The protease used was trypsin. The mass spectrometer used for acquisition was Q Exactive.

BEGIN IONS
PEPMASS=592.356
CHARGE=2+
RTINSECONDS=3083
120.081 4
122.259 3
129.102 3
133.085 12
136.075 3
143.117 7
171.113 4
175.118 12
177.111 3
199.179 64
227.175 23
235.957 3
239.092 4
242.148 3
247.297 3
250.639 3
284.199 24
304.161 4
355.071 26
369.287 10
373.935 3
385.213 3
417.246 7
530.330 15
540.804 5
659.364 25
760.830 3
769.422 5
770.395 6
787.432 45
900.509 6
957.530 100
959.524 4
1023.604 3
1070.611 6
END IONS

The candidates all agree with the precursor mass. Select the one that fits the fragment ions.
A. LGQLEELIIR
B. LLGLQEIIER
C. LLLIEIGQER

Answer: B (LLGLQEIIER). How many b and y ions does each candidate match? 3 for A, 11 for B and 5 for C.

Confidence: firm
Matched peaks:
m/z 143.117: internal LG-28
m/z 171.113: internal LG
m/z 175.118: y1
m/z 199.179: a2
m/z 227.175: b2
m/z 242.148: internal LQ
m/z 284.199: b3
m/z 304.161: y2
m/z 385.213: y6-18^2
m/z 417.246: y3
m/z 530.330: y4
m/z 659.364: y5
m/z 769.422: y6-18
m/z 770.395: y6-17
m/z 787.432: y6
m/z 900.509: y7
m/z 957.530: y8
m/z 1070.611: y9